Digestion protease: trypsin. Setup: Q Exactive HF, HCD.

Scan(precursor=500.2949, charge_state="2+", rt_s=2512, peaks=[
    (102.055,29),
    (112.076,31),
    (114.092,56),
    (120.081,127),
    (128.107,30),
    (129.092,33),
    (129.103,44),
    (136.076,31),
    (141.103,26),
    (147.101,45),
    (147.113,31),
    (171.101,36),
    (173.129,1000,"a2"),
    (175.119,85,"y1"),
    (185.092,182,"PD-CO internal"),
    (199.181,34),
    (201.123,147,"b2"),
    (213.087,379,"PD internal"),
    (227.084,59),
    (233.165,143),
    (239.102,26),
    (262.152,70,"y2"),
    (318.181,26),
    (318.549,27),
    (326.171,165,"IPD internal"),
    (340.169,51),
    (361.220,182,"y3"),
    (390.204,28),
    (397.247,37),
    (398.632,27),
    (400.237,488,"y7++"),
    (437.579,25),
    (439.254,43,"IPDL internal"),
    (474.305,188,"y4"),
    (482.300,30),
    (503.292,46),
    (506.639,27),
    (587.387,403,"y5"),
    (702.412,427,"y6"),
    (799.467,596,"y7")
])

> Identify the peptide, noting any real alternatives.
SIPDLLVSR
Match probability: 99%

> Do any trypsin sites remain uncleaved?
No missed sites.

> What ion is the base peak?
m/z: 173.129 | Ion: a2 | Description: the first 2 residues (SI), charge 1+, minus CO